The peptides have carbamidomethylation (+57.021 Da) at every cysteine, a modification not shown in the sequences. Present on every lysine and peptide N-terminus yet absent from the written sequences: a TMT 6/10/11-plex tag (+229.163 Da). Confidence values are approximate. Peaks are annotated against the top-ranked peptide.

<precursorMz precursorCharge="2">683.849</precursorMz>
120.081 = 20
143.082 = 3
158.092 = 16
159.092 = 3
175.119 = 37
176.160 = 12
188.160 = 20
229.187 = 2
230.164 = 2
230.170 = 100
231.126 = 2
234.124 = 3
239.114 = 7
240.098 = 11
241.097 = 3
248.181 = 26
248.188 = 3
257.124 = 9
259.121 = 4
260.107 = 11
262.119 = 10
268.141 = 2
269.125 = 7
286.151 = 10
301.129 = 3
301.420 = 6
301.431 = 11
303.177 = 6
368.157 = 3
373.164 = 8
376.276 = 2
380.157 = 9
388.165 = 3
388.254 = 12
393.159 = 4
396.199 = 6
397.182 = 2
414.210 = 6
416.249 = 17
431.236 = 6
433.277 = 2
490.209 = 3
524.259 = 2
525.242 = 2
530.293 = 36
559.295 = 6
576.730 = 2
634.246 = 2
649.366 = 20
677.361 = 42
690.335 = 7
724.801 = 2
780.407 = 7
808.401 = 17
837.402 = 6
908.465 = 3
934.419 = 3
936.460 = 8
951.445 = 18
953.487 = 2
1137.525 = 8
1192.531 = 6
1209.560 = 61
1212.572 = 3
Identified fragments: 175.119 (y1 +R); 303.177 (y2 +Q); 431.236 (y3 +Q); 559.295 (y4 +Q); 690.335 (y5 +M); 837.402 (y6 +F); 951.445 (y7 +N); 416.249 (b1 +W); 530.293 (b2 +N); 677.361 (b3 +F); 808.401 (b4 +M); 936.460 (b5 +Q); 158.092 (y1-NH3); 286.151 (y2-NH3); 414.210 (y3-NH3); 934.419 (y7-NH3); 388.254 (a1); 649.366 (a3); 780.407 (a4); 908.465 (a5); 234.124 (internal NF-CO); 257.124 (internal QQ); 260.107 (internal MQ); 262.119 (internal NF); 388.165 (internal MQQ); 393.159 (internal NFM); 120.081 (Imm-F); 159.092 (Imm-W); 230.170 (tag ion)
Top hit: WNFMQQQR
Confidence in the match: near certain
Mods: only the fixed ones | Chemical formula: C58[13C]4H92N17[15N]O15S | Theoretical neutral mass: 1365.6815 Da | Explained intensity: 64% | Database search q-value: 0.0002 | Taxon: Mus musculus | Measured neutral mass: 1365.683 Da

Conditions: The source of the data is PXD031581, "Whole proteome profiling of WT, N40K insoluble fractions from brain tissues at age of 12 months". Sample organism: Mus musculus. Experimental condition: run type: fraction series; material: hippocampus; time: 12 months of age; extract: RIPA-insoluble fraction (8 M urea, 2% SDS); tmt mix: wild type and N40K transgenic; fraction: 30. Cleavage enzyme: trypsin. Spectra were acquired by HCD fragmentation; the instrument was Q Exactive HF.